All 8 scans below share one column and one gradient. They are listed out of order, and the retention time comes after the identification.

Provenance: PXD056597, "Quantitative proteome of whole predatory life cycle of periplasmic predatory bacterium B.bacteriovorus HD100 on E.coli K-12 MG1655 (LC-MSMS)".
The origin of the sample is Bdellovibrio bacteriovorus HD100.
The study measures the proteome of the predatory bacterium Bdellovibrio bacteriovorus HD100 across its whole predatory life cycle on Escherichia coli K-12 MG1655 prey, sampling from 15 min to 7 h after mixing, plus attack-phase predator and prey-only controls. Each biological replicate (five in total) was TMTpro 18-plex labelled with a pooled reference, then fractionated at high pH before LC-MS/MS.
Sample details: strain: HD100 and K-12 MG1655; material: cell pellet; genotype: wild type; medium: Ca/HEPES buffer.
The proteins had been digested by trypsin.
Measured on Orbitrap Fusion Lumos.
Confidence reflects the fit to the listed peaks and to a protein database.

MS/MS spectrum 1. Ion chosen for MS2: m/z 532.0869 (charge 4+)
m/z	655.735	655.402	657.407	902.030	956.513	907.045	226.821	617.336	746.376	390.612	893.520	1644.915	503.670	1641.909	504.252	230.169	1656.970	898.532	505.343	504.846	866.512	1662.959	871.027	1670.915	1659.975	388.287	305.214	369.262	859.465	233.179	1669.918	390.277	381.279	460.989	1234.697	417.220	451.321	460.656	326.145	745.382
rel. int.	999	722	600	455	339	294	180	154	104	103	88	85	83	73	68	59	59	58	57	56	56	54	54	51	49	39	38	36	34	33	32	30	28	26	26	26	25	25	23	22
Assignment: (tmtpro)-K(tmtpro)K(tmtpro)PLELSGGQR (secure)
Fragment ions:
ion	m/z
intact tag	305.214
b(1)++	369.262
b(2)+++	390.612
y(4)	417.220
b(4)+++	460.656
b(4)+++ isotope	460.989
b(5)+++	503.670
y(5)	504.252
y(6)	617.336
y(7)	746.376
y(8)	859.465
y(9)	956.513
Retention time: 48.8 min

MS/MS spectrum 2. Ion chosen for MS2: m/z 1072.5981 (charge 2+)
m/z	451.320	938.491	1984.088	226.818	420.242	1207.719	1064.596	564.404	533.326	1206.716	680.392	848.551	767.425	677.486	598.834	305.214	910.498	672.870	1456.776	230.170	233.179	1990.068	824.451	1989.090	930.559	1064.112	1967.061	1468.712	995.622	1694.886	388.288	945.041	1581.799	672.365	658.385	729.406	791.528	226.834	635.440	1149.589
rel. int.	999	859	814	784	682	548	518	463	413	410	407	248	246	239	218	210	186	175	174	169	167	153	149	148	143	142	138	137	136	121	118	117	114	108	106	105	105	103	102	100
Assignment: (tmtpro)-DLFSGNPNFGNLLK(tmtpro) (secure)
Fragment ions:
ion	m/z
intact tag	305.214
b(1)	420.242
y(1)	451.320
b(2)	533.326
y(2)	564.404
y(3)	677.486
b(3)	680.392
b(4)	767.425
y(4)	791.528
b(5)	824.451
y(5)	848.551
a(6)	910.498
b(6)	938.491
y(6)	995.622
b(8)	1149.589
y(8)	1206.716
y(8) isotope	1207.719
Retention time: 86.9 min

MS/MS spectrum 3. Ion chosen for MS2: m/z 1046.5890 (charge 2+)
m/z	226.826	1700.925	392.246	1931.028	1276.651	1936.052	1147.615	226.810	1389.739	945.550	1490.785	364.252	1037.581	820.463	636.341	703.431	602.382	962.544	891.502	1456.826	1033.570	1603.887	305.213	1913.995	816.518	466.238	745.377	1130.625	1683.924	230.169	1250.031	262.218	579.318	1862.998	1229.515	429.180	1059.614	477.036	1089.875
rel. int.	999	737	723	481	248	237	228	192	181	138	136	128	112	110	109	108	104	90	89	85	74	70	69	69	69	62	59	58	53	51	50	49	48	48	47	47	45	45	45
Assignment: (tmtpro)-SPLTLENAAAALGIYQR (secure)
Fragment ions:
ion	m/z
intact tag	305.213
a(1)	364.252
b(1)	392.246
y(3)	466.238
y(4)	579.318
b(3)	602.382
y(5)	636.341
b(4)	703.431
b(5)	816.518
y(7)	820.463
y(8)	891.502
b(6)	945.550
y(9)	962.544
y(10)	1033.570
precursor-H2O++	1037.581
b(7)	1059.614
b(8)	1130.625
y(11)	1147.615
y(12)	1276.651
y(13)	1389.739
b(12)	1456.826
y(14)	1490.785
y(15)	1603.887
y(16)-NH3	1683.924
y(16)	1700.925
Retention time: 87.2 min

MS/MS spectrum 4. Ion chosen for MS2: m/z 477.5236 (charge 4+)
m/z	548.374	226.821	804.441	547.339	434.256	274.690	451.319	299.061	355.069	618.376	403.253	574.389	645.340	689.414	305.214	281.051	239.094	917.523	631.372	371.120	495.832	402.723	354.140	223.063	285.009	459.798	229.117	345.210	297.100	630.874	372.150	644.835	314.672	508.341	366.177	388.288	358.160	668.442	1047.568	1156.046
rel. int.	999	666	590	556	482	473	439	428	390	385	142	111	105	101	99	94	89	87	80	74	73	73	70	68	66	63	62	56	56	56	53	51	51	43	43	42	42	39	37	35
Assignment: (tmtpro)-EIAADLEANGAPK(tmtpro) (secure)
Fragment ions:
ion	m/z
DL internal	229.117
y(2)++	274.690
intact tag	305.214
DLE internal	358.160
EANG internal	372.150
b(1)	434.256
y(1)	451.319
b(2)	547.339
y(2)	548.374
b(3)	618.376
b(4)	689.414
b(5)	804.441
b(6)	917.523
Retention time: 62.8 min

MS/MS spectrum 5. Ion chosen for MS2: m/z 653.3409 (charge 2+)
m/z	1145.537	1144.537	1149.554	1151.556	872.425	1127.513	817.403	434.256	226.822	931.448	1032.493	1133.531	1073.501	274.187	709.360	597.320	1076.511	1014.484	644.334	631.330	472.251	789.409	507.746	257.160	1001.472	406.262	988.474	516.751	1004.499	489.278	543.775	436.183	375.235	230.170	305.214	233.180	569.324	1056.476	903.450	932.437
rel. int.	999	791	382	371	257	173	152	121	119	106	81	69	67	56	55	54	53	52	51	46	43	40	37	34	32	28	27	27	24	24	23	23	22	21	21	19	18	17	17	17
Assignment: (tmtpro)-EYGYNTVR (secure)
Fragment ions:
ion	m/z
y(2)-NH3	257.160
y(2)	274.187
intact tag	305.214
y(3)	375.235
a(1)	406.262
b(1)	434.256
GYNT internal	436.183
y(4)-NH3	472.251
y(4)	489.278
a(2)	569.324
b(2)	597.320
precursor-H2O++	644.334
y(6)	709.360
a(4)	789.409
b(4)	817.403
y(7)	872.425
a(5)	903.450
b(5)	931.448
a(6)	1004.499
b(6)-H2O	1014.484
b(6)	1032.493
Retention time: 41.3 min

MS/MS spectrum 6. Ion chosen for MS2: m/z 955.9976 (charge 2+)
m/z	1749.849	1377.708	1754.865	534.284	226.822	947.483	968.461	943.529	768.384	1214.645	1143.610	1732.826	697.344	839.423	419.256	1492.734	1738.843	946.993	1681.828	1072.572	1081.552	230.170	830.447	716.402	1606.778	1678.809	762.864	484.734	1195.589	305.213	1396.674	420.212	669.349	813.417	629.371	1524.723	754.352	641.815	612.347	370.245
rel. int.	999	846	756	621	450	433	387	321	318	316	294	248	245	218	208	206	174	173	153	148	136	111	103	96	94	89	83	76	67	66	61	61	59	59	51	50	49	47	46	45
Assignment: (tmtpro)-NDYAAELNSNQLVR (secure)
Fragment ions:
ion	m/z
intact tag	305.213
y(3)-NH3	370.245
b(1)	419.256
b(2)	534.284
y(5)-NH3	612.347
y(5)	629.371
a(3)	669.349
b(3)	697.344
y(6)	716.402
b(4)	768.384
y(7)-NH3	813.417
y(7)	830.447
b(5)	839.423
y(8)	943.529
precursor-H2O++	946.993
precursor-NH3++	947.483
b(6)	968.461
y(9)	1072.572
b(7)	1081.552
y(10)	1143.610
b(8)	1195.589
y(11)	1214.645
y(12)	1377.708
b(10)	1396.674
y(13)	1492.734
b(11)	1524.723
Retention time: 60.0 min

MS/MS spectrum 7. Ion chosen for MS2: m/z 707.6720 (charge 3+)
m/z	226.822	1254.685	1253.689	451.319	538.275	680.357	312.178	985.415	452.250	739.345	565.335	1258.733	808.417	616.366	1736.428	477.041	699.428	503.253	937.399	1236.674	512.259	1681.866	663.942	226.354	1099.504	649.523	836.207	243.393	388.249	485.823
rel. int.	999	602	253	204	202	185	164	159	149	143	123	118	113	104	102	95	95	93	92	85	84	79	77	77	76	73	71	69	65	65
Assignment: (tmtpro)-M(ox)IDQNTLDMSNPEHR (secure)
Fragment ions:
ion	m/z
y(2)	312.178
b(1)	452.250
y(4)	538.275
b(2)	565.335
b(3)-CH4SO	616.366
b(3)	680.357
y(6)	739.345
b(4)	808.417
y(8)	985.415
Retention time: 49.9 min

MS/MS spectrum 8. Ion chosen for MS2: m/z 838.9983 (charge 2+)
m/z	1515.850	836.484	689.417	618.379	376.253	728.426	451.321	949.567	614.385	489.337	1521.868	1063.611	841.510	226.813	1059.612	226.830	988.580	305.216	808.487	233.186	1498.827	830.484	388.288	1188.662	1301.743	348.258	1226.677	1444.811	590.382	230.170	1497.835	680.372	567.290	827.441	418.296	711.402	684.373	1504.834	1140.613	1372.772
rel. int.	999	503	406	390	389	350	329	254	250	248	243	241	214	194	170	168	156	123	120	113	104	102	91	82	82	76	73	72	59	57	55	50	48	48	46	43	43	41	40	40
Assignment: (tmtpro)-ALEAFLNYK(tmtpro) (secure)
Fragment ions:
ion	m/z
intact tag	305.216
a(1)	348.258
b(1)	376.253
y(1)	451.321
b(2)	489.337
a(3)	590.382
y(2)	614.385
b(3)	618.379
b(4)	689.417
y(3)-NH3	711.402
y(3)	728.426
a(5)	808.487
precursor-NH3++	830.484
b(5)	836.484
y(4)	841.510
b(6)	949.567
y(5)	988.580
y(6)	1059.612
b(7)	1063.611
y(7)	1188.662
b(8)	1226.677
y(8)	1301.743
Retention time: 86.2 min